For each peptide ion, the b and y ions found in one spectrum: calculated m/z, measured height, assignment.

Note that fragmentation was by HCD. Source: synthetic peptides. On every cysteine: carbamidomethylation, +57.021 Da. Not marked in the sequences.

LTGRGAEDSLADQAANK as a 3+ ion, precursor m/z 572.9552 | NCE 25
147.11: 4 y1
215.14: 5 b2
261.16: 8 y2
266.15: 1 y5(2+)
323.66: 2 y6(2+)
332.19: 9 y3
343.19: 2 b7(2+)
359.18: 11 y7(2+)
400.70: 7 b8(2+)
403.23: 12 y4
415.72: 6 y8(2+)
444.21: 23 b9(2+)
459.24: 1 y9(2+)
500.76: 14 b10(2+)
531.29: 13 y5
536.28: 8 b11(2+)
556.32: 1 b6
593.79: 6 b12(2+)
646.32: 54 y6
657.82: 4 b13(2+)
685.36: 6 b7
693.34: 5 b14(2+)
717.35: 100 y7
728.85: 3 b15(2+)
751.86: 15 y15(2+)
785.88: 2 b16(2+)
800.39: 10 b8
802.39: 12 y16(2+)
830.44: 11 y8
887.42: 42 b9
917.47: 3 y9
1000.51: 14 b10
1032.50: 1 y10
1071.54: 4 b11
1186.57: 1 b12

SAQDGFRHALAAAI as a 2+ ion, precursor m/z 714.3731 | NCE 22
203.14: 3 y2
274.18: 1 y3
345.21: 3 y4
402.16: 3 b4
458.30: 2 y5
485.73: 6 b9(2+)
513.80: 2 y10(2+)
542.27: 15 b10(2+)
577.79: 42 b11(2+)
613.31: 84 b12(2+)
635.34: 6 y12(2+)
648.83: 100 b13(2+)
666.39: 1 y7
762.35: 1 b7
822.49: 1 y8
899.41: 2 b8
970.45: 4 b9
1026.58: 3 y10
1083.53: 4 b10
1154.57: 2 b11

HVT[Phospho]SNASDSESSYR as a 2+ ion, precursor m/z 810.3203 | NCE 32
175.12: 6 y1
237.13: 100 b2
338.18: 3 y2
418.15: 5 b3
512.25: 9 y4
619.22: 4 b5
641.29: 2 y5
690.26: 5 b6
728.32: 27 y6
843.35: 7 y7
930.38: 19 y8
1001.42: 13 y9
1115.46: 13 y10
1202.49: 40 y11
1383.51: 5 y12

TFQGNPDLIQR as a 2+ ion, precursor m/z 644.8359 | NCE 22
175.12: 8 y1
249.12: 30 b2
303.18: 19 y2
371.22: 6 y6(2+)
377.18: 21 b3
416.26: 13 y3
428.24: 1 y7(2+)
434.20: 8 b4
520.78: 81 y9(2+)
529.35: 8 y4
548.25: 28 b5
594.31: 10 y10(2+)
741.43: 100 y6
760.33: 1 b7
855.47: 13 y7
873.41: 2 b8
912.49: 53 y8
986.49: 3 b9
1040.55: 26 y9
1114.55: 2 b10

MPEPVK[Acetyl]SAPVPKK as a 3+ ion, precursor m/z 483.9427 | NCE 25
147.11: 7 y1
229.10: 5 b2
284.69: 24 y5(2+)
320.21: 6 y6(2+)
358.14: 6 b3
362.69: 30 b6(2+)
363.73: 1 y7(2+)
372.26: 46 y3
406.20: 14 b7(2+)
441.72: 5 b8(2+)
448.78: 8 y8(2+)
471.33: 2 y4
546.84: 41 y10(2+)
554.26: 16 b5
568.38: 100 y5
611.36: 6 y11(2+)
639.42: 8 y6
659.89: 93 y12(2+)
724.37: 12 b6
726.45: 27 y7
811.40: 16 b7
882.44: 9 b8
896.56: 2 y8
1078.56: 2 b10
1092.68: 5 y10

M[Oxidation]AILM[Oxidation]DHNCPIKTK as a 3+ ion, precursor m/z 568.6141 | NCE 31
147.11: 24 y1
219.08: 31 b2
248.16: 43 y2
332.16: 36 b3
376.26: 14 y3
499.27: 23 y8(2+)
556.78: 12 y9(2+)
586.39: 23 y5
630.30: 34 y10(2+)
686.84: 100 y11(2+)
743.38: 57 y12(2+)
746.42: 12 y6
778.90: 27 y13(2+)
860.47: 13 y7
997.52: 7 y8
1112.55: 6 y9

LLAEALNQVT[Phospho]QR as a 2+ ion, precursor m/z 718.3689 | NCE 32
175.12: 24 y1
227.18: 100 b2
298.21: 40 b3
303.18: 48 y2
427.26: 22 b4
484.19: 16 y3
498.29: 26 b5
583.26: 9 y4
611.38: 7 b6
711.32: 4 y5
725.42: 2 b7
825.36: 58 y6
853.48: 5 b8
938.45: 36 y7
952.55: 3 b9
1009.48: 36 y8
1138.53: 15 y9
1209.56: 34 y10
1322.65: 2 y11

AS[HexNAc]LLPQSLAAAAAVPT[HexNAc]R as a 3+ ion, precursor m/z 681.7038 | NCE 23
576.30: 100 y3
588.32: 4 b4
675.37: 41 y4
728.39: 20 y13(2+)
746.40: 25 y5
817.44: 17 y6
888.48: 13 y7
959.52: 5 y8
1030.55: 10 y9
1455.78: 19 y13

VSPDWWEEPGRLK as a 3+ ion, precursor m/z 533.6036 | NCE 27
187.11: 20 b2
285.69: 10 y5(2+)
350.21: 1 y6(2+)
473.32: 1 y4
507.77: 3 y8(2+)
570.37: 20 y5
600.81: 13 y9(2+)
658.33: 10 y10(2+)
699.41: 6 y6
706.85: 100 y11(2+)
750.37: 25 y12(2+)
828.46: 6 y7
1014.54: 4 y8
1200.62: 1 y9

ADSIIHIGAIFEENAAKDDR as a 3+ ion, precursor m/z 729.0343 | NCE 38
175.12: 57 y1
187.07: 18 b2
267.14: 2 y4(2+)
274.10: 37 b3
290.15: 100 y2
302.66: 4 y5(2+)
338.17: 6 y6(2+)
387.19: 16 b4
395.20: 5 y7(2+)
405.17: 27 y3
439.74: 1 b9(2+)
459.72: 4 y8(2+)
500.27: 7 b5
524.24: 6 y9(2+)
533.27: 22 y4
597.77: 7 y10(2+)
604.30: 43 y5
637.33: 35 b6
654.31: 2 y11(2+)
675.34: 30 y6
718.34: 5 y13(2+)
750.41: 24 b7
774.89: 1 y14(2+)
789.38: 40 y7
791.40: 2 b15(2+)
807.44: 18 b8
843.42: 5 y15(2+)
878.47: 40 b9
918.43: 32 y8
991.56: 23 b10
1047.47: 27 y9
1138.63: 5 b11
1194.54: 22 y10
1267.67: 3 b12
1307.62: 5 y11
1378.66: 4 y12
1435.68: 16 y13
1548.77: 5 y14

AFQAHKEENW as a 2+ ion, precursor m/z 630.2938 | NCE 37
205.10: 94 y1
219.11: 100 b2
319.14: 43 y2
347.17: 89 b3
353.16: 9 y5(2+)
418.21: 34 b4
471.23: 11 b8(2+)
555.27: 51 b5
683.36: 49 b6
705.32: 94 y5
812.40: 46 b7
842.38: 71 y6
913.42: 66 y7
941.45: 49 b8
1041.47: 11 y8
1055.49: 29 b9

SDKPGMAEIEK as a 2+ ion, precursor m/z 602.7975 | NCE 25
147.11: 5 y1
276.16: 5 y2
331.16: 9 b3
389.24: 2 y3
437.72: 5 y8(2+)
501.77: 35 y9(2+)
559.28: 2 y10(2+)
589.32: 2 y5
777.38: 7 y7
816.36: 2 b8
874.43: 100 y8
929.44: 5 b9
1058.48: 5 b10

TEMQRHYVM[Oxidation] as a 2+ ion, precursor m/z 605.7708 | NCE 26
166.05: 26 y1
231.10: 23 b2
265.12: 26 y2
362.14: 2 b3
392.18: 8 b6(2+)
425.21: 2 y6(2+)
428.18: 12 y3
473.71: 54 b7(2+)
490.20: 2 b4
490.73: 42 y7(2+)
523.25: 100 b8(2+)
555.25: 9 y8(2+)
565.24: 9 y4
646.30: 9 b5
721.35: 8 y5
783.36: 26 b6
849.40: 10 y6
946.42: 31 b7
980.44: 21 y7
1045.49: 18 b8

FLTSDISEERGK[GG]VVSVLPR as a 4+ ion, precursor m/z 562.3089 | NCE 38
175.12: 22 y1
261.16: 22 b2
272.17: 18 y2
385.26: 20 y3
484.32: 20 y4
571.36: 74 y5
612.88: 7 y10(2+)
670.42: 31 y6
677.40: 24 y11(2+)
741.92: 22 y12(2+)
769.49: 10 y7
785.44: 100 y13(2+)
841.98: 39 y14(2+)
899.49: 35 y15(2+)
943.01: 24 y16(2+)
993.53: 3 y17(2+)
1068.65: 4 y9